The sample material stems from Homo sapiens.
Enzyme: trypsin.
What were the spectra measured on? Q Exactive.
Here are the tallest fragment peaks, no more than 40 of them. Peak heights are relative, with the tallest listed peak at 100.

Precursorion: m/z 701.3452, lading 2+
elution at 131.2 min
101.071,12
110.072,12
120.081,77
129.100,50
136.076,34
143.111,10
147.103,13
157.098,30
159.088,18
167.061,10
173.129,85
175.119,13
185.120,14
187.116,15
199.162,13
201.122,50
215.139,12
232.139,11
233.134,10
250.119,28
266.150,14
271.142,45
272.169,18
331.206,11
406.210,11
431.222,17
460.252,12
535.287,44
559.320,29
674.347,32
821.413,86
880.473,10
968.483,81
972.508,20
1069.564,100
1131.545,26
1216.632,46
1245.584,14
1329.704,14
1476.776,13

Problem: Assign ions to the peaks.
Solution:
  175.12 y1
  232.14 y2
  331.21 y3
  460.25 y4
  559.32 y5
  674.35 y6
  821.41 y7
  968.48 y8
  1131.55 y9
  1245.58 y10
  157.10 b2
  271.14 b3
  129.10 a2
  120.08 immonium F
  136.08 immonium Y

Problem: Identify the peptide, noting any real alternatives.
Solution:
1. GVNYFFDVEVGR [0.99]

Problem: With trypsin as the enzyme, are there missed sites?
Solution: No, none.

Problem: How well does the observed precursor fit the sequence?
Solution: The expected m/z is 701.3435, making the error +2.4 ppm.

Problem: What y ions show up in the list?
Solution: y1, y2, y3, y4, y5, y6, y7, y8, y9 and y10.